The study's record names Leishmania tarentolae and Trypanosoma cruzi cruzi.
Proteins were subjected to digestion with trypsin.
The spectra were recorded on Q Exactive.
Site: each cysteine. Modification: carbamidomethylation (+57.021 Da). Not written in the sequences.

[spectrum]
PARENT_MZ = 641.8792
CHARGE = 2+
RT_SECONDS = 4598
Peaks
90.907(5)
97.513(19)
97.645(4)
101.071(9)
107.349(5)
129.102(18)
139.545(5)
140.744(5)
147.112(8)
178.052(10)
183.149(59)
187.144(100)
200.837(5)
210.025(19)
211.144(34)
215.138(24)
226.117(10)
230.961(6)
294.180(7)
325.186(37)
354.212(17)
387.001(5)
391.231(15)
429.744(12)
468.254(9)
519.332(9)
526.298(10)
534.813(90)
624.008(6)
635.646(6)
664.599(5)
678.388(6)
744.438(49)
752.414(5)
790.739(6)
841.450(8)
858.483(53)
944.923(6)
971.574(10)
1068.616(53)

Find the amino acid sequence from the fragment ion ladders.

The precursor ion (m/z 641.8792, charge 2+) has a neutral mass of 1281.744 Da.

y series, reading in from the C-terminus, initial value water plus a proton (19.018):
y1 147.112: +128.094 = K
y2 294.180: +147.068 = F
y3 391.231: +97.051 = P
y4 519.332: +128.101 = K
y6 744.438: +225.106 = a gap, perhaps P + Q
y7 858.483: +114.045 = N
y8 971.574: +113.091 = L/I
y9 1068.616: +97.042 = P
From the final y ion to the whole peptide (MH+): 214.14 = a gap, perhaps L/I + T

Combined: [gap 214.14]PLN[gap 225.106]KPFK. These steps give only the mass of each gap. L is written for L/I.

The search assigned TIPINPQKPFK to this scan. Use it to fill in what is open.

214.14 = TI (calculated 214.132)
225.106 = PQ (calculated 225.111)
Its calculated mass is 1281.745 Da, and the precursor gives 1281.744.

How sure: high, 99%
Annotation: 147.11 -> y1 | 294.18 -> y2 | 391.23 -> y3 | 519.33 -> y4 | 744.44 -> y6 | 858.48 -> y7 | 429.74 -> y7++ | 971.57 -> y8 | 1068.62 -> y9 | 534.81 -> y9++ | 215.14 -> b2 | 129.10 -> y1-H2O | 841.45 -> y7-NH3 | 526.30 -> y9-NH3++ | 187.14 -> a2 | 183.15 -> internal-IP-CO | 211.14 -> internal-IP | 226.12 -> internal-PQ | 325.19 -> internal-PIN | 354.21 -> internal-PQK | 468.25 -> internal-NPQK | 678.39 -> internal-PINPQK | 101.07 -> imm(Q)